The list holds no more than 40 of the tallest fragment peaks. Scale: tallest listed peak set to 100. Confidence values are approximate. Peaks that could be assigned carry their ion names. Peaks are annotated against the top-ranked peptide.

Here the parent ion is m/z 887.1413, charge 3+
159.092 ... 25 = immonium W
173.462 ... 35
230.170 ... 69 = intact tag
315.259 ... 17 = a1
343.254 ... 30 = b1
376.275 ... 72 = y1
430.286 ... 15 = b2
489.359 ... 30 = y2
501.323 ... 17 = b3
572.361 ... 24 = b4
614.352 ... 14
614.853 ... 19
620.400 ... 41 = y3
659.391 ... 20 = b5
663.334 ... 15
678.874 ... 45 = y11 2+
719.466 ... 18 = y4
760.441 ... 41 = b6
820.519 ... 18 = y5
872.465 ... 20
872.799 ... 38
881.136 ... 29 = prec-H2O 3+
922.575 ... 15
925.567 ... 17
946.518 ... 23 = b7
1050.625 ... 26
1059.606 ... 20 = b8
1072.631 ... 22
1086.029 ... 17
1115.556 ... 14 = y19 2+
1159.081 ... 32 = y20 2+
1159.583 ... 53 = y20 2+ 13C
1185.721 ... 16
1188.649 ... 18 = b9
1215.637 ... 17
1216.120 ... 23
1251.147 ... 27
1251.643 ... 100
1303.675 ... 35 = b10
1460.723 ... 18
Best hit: [TMT6plex]-LSAASTWLEDEGVGATTVMLK[TMT6plex], carrying a sodium ion in place of a proton (+21.982 Da) at an undetermined site
Probability correct: 0.90
Other contenders: nothing close
Protein match: Hypoxia up-regulated protein 1 (HYOU1, Q9Y4L1) | Location: 775-795 | Organism: Homo sapiens | Precursor neutral mass: 2658.402 Da

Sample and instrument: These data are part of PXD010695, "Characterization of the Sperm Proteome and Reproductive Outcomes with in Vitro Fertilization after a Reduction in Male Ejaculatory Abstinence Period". The sample analysed here came from Homo sapiens. Recorded for this sample: material: sperm from semen; clinical group: normal. Proteolytic enzyme: trypsin. Fragmentation was carried out by HCD, with Orbitrap Fusion as the instrument.